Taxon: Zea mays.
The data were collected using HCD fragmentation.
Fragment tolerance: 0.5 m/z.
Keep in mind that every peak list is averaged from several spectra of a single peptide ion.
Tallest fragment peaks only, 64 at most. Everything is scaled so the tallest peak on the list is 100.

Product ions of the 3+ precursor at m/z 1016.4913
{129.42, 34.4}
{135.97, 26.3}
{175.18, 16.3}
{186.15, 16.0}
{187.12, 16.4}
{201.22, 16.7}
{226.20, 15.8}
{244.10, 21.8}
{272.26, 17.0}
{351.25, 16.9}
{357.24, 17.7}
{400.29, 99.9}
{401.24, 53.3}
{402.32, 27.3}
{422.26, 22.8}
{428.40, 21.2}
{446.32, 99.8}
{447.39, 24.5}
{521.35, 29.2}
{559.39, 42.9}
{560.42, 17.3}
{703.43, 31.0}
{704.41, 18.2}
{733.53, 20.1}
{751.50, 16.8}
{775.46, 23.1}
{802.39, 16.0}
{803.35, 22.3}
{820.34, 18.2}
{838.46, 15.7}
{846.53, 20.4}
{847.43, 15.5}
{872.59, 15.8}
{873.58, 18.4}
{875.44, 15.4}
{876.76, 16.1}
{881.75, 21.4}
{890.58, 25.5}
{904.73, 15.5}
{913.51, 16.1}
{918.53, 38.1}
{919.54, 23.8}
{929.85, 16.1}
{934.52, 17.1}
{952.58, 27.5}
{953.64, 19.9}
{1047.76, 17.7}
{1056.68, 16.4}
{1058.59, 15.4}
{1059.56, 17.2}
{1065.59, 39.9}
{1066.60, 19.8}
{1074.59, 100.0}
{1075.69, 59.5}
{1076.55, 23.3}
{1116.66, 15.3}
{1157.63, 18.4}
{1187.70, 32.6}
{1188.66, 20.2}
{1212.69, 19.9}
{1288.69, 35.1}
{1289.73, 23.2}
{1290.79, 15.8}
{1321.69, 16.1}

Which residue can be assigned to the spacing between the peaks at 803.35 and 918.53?
The difference is 115.18, which corresponds to aspartate (D), residue mass 115.03.

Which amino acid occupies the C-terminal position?
K = lysine.

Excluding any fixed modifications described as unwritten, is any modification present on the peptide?
Nope.

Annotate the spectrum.
175.18: y_3++; 446.32: y_4; 559.39: y_5; 803.35: y_7; 918.53: y_8; 1074.59: y_10; 1187.70: y_11; 1288.69: y_12; 351.25: b_3; 422.26: b_4; 521.35: b_5; 751.50: b_7; 838.46: b_8; 952.58: b_9; 1212.69: b_11; 934.52: b_9-H2O; 186.15: a_2; 1065.59: b_10 or b_20++; 447.39: y_4 M+1; 560.42: y_5 M+1; 919.54: y_8 M+1; 953.64: b_9 M+1; 1075.69: y_10 M+1; 1188.66: y_11 M+1; 1289.73: y_12 M+1

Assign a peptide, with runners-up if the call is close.
NVHAVTESNLFNDNGFTIGVDEDLPTTK
Confidence in the match: 99%

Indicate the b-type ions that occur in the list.
b3, b4, b5, b7, b8, b9 and b11.